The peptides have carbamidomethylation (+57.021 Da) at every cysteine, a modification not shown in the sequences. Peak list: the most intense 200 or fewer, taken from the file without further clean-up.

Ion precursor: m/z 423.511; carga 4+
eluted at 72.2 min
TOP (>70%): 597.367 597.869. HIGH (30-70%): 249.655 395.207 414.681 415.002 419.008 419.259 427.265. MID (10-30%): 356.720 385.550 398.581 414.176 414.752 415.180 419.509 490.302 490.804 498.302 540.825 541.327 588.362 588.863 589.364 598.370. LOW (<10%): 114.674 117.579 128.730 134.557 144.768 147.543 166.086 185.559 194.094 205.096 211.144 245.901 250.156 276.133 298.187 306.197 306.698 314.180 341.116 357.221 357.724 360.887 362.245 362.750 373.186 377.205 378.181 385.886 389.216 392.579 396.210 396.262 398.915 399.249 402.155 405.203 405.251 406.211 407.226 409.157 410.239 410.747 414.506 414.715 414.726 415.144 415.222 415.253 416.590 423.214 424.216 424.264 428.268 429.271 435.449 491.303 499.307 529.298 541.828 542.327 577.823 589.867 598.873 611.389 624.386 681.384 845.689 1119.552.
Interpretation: KANLALTPKISIKFF
Confidence: firm
Runners-up: none found
Modifications: none
Formula: C82H135N19O19
Calculated monoisotopic mass: 1690.0182 Da
Backbone bonds with an ion: 7 of 14
From protein: Small ribosomal subunit protein uS3c (rps3, Q08365)
Residues: 587-601
Precursor neutral mass: 1690.015 Da
Matched peaks: 166.09 = y1, 249.66 = b5(2+), 250.16 = b5(2+) 13C, 306.20 = b6(2+), 306.70 = b6(2+) 13C, 314.18 = b3, 356.72 = b7(2+), 357.22 = b7(2+) 13C, 357.72 = b7(2+) 13C2, 360.89 = y9(3+), 398.58 = y10(3+), 398.92 = y10(3+) 13C, 399.25 = y10(3+) 13C2, 405.25 = b8(2+), 410.24 = b4-NH3, 419.01 = precursor-H2O(4+), 419.26 = precursor-H2O(4+) 13C, 419.51 = precursor-H2O(4+) 13C2, 427.27 = b4, 428.27 = b4 13C, 429.27 = b4 13C2, 490.30 = y8(2+), 490.80 = y8(2+) 13C, 491.30 = y8(2+) 13C2, 498.30 = b5, 499.31 = b5 13C, 540.83 = y9(2+), 541.33 = y9(2+) 13C, 541.83 = y9(2+) 13C2, 542.33 = y9(2+) 13C3, 588.36 = y10-H2O(2+), 597.37 = y10(2+), 597.87 = y10(2+) 13C, 598.37 = y10(2+) 13C2, 598.87 = y10(2+) 13C3, 611.39 = b6

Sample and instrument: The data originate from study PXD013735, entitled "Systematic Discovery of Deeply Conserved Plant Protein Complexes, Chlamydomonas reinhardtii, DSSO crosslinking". Source organism: Chlamydomonas reinhardtii. Recorded for this sample: run type: fraction series; strain: UTEX 90; material: whole-cell native extract; treatment: DSSO crosslinking (0.5 mM, 1 hour); extract: size exclusion chromatography fraction of native extract; fraction: SEC fraction 6. The proteins underwent chymotrypsin digestion. MS/MS on Orbitrap Fusion Lumos, fragmentation by CID.